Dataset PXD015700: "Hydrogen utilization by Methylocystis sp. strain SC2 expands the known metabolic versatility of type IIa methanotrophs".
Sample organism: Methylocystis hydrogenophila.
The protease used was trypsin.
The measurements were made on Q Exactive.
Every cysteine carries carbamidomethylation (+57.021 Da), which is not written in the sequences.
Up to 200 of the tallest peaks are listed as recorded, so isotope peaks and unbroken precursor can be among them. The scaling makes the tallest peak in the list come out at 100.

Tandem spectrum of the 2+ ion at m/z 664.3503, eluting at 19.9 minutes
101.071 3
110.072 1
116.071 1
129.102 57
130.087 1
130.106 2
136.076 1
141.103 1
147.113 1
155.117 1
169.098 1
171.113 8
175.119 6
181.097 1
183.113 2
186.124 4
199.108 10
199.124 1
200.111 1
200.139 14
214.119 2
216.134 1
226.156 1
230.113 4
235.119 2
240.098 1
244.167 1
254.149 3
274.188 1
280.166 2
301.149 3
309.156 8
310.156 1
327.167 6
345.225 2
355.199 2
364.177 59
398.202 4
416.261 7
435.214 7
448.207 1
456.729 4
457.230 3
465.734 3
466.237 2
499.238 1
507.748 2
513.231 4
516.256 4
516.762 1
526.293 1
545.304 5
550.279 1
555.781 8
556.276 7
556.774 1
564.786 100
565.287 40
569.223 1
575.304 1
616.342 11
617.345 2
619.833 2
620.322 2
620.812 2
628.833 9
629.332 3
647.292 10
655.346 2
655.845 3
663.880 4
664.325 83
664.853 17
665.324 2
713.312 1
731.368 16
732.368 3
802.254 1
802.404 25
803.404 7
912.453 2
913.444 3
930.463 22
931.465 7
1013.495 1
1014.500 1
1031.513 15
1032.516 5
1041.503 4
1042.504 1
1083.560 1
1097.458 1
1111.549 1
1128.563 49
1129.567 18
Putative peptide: AKPTQADAEAAVR
Estimated probability: 0.99
Modifications: none
Theoretical neutral mass: 1326.6892 Da
Bonds covered: 12 of 12
Neutral mass: 1326.686 Da
Order not fixed by the main ion series: none
Identified fragments:
- y1 +R, 175.119
- y2 +V, 274.188
- y3 +A, 345.225
- y4 +A, 416.261
- y5 +E, 545.304
- y6 +A, 616.342
- y7 +D, 731.368
- y8 +A, 802.404
- y9 +Q, 930.463
- y9++, 465.734
- y10 +T, 1031.513
- y10++, 516.256
- y11 +P, 1128.563
- y11++, 564.786
- y12++ +K, 628.833
- b2 +AK, 200.139
- b5 +PTQ, 526.293
- b9++, 456.729
- y9-NH3, 913.444
- y10-H2O, 1013.495
- y10-NH3++, 507.748
- y11-H2O++, 555.781
- y11-NH3++, 556.276
- y12-H2O++, 619.833
- y12-NH3++, 620.322
- b2-NH3, 183.113
- b3-NH3, 280.166
- b9-NH3++, 448.207
- prec-H2O++, 655.346
- prec-NH3++, 655.845
- internal-AV, 171.113
- internal-PT-H2O, 181.097
- internal-PT, 199.108
- internal-KP, 226.156
- internal-TQ, 230.113
- internal-TQA, 301.149
- internal-PTQ-H2O, 309.156
- internal-PTQ, 327.167
- internal-PTQA, 398.202
- internal-PTQAD, 513.231
- immonium Q, 101.071
- internal-PT isotope, 200.111
- internal-PTQ-H2O isotope, 310.156
- b9++ isotope, 457.230
- y9++ isotope, 466.237
- y10++ isotope, 516.762
- y11-NH3++ isotope, 556.774
- y11++ isotope, 565.287
- y6 isotope, 617.345
- y12++ isotope, 629.332
- y7 isotope, 732.368
- y8 isotope, 803.404
- y9 isotope, 931.465
- y10-H2O isotope, 1014.500
- y10 isotope, 1032.516
- y11 isotope, 1129.567